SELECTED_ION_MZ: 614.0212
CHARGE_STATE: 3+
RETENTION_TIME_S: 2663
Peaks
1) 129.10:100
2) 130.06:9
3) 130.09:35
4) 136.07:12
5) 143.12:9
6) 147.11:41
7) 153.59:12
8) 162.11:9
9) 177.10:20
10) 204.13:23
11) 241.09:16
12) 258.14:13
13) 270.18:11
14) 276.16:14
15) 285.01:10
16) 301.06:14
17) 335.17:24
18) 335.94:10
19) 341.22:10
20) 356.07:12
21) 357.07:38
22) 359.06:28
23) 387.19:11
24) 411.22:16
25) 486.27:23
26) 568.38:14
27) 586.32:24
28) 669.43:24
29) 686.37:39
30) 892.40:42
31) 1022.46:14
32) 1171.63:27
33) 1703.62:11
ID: KGLVAVTPPYKPALEEK
Probability: 90%
Could also be: -
Molecular formula: C86H142N20O24
Share of listed intensity explained: 61%
Bond coverage: 5 of 16
From protein: Glutathionylspermidine synthase pre-ATP-grasp-like domain-containing protein (NITMOv2_4077, A0A0K2GHR0)
Residues: 281-297
Marked peaks:
129.10: y1-H2O
130.09: y1-NH3
136.07: immonium Y
147.11: y1
258.14: y2-H2O
270.18: int. GLV
276.16: y2
335.17: y6-NH3++
341.22: int. GLVA
387.19: y3-H2O
411.22: int. PALE
486.27: int. PPYK
568.38: b6
586.32: y10++
669.43: b7
686.37: y6
1171.63: y10

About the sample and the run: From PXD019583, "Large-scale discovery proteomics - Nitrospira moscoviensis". The biological source of the sample is Nitrospira moscoviensis. Sample conditions: run type: fraction series; strain: M-1; genome: NZ_CP011801.1; material: cells; medium: NOB mineral salts medium with nitrite; setting: membrane bioreactor, steady state; extract: soluble protein fraction, high pH reversed-phase fractionated; fraction: high pH fraction 5. The protein sample was treated with trypsin for digestion. Instrument for these spectra: Q Exactive.